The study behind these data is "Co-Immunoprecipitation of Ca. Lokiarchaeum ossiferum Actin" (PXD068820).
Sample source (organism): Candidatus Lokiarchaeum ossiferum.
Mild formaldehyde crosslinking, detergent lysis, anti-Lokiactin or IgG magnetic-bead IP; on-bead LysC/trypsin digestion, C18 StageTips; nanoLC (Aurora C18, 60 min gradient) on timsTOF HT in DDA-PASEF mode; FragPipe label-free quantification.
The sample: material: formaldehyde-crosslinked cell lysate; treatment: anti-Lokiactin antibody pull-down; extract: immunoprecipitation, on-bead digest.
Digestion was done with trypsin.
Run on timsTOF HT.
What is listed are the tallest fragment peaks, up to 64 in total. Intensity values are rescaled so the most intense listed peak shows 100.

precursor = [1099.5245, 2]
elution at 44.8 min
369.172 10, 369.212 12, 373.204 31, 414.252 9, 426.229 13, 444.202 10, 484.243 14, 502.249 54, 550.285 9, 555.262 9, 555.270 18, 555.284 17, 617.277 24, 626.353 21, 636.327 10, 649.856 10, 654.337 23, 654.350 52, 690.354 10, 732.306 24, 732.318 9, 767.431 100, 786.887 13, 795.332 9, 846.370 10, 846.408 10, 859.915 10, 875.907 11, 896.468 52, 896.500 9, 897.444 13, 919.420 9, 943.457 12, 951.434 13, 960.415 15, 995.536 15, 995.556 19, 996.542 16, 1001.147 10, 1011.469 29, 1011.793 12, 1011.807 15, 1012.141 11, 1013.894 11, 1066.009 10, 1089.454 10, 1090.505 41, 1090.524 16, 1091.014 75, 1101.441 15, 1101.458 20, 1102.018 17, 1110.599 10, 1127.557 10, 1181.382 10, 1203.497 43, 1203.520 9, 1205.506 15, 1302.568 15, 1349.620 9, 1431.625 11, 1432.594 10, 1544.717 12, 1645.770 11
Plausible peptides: {"APISGEVIEVNEDLDDEPEK": 0.99}
Chemical formula: C93H148N22O39 | Calculated monoisotopic mass: 2197.0274 Da | Precursor mass error: +3.2 ppm | Share of listed intensity explained: 55% | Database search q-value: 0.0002 | Organism: Candidatus Lokiarchaeum | Measured neutral mass: 2197.034 Da | Stretches of unproven order: A1-S4, D13-L14, P18-K20
Identified fragments: 369.212 b4 | 373.204 y3 | 426.229 b5 | 484.243 y4-18 | 502.249 y4 | 555.284 b6 | 617.277 y5 | 626.353 a7 | 636.327 b7-18 | 654.350 b7 | 732.306 y6 | 767.431 b8 | 896.468 b9 | 960.415 y8 | 995.536 b10 | 996.542 b10 isotope | 1089.454 y9 | 1090.524 precursor-18^2+ | 1091.014 precursor-17^2+ | 1203.497 y10 | 1302.568 y11 | 1431.625 y12 | 1544.717 y13